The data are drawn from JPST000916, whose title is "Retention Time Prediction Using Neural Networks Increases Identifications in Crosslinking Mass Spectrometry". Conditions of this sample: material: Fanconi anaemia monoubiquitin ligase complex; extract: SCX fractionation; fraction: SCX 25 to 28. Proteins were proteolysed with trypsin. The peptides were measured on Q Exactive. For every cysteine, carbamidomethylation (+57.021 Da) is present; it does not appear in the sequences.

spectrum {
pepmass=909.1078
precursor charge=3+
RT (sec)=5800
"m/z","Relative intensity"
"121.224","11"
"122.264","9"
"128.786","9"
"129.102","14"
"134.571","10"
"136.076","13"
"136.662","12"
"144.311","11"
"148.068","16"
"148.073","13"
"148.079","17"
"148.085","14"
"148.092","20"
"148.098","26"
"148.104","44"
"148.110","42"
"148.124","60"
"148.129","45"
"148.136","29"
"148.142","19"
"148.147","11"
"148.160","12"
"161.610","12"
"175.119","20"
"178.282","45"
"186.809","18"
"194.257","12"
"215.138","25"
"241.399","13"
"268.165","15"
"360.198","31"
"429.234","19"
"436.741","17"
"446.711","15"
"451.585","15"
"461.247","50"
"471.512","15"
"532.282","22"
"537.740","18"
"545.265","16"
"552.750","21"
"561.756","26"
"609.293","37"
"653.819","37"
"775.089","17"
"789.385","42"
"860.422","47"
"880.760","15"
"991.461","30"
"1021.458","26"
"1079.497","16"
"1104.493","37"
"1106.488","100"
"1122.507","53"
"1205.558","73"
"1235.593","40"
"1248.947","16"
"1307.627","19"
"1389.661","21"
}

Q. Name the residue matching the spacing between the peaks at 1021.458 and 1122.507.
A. Taking the difference yields 101.049, in agreement with threonine (T), residue mass 101.048.

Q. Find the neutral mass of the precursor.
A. From (m/z − 1.00728) × 3 we get 2724.302 Da.

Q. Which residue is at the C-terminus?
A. Arginine (R)

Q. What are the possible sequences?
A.
1) DDYRQTIETIATLVDMAEQATGQR (prob. 99%)

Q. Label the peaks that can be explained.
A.
Imm-Y	136.08
y_1	175.12
int(TI)	215.14
y_3	360.20
int(TLVD)	429.23
b_7^2	446.71
y_4	461.25
y_5	532.28
b_9-H2O^2	552.75
b_9^2	561.76
b_10-H2O^2	609.29
b_11^2	653.82
y_7	789.39
y_8	860.42
y_9	991.46
b_8	1021.46
b_9-H2O	1104.49
y_10	1106.49
b_9	1122.51
y_11	1205.56
b_10	1235.59
b_12-H2O	1389.66

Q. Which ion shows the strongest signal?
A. The peak at m/z 1106.488 is y_10: the last 10 residues (DMAEQATGQR), charge 1+.

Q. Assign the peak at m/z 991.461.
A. The peak at m/z 991.461 is y_9: the last 9 residues (MAEQATGQR), charge 1+.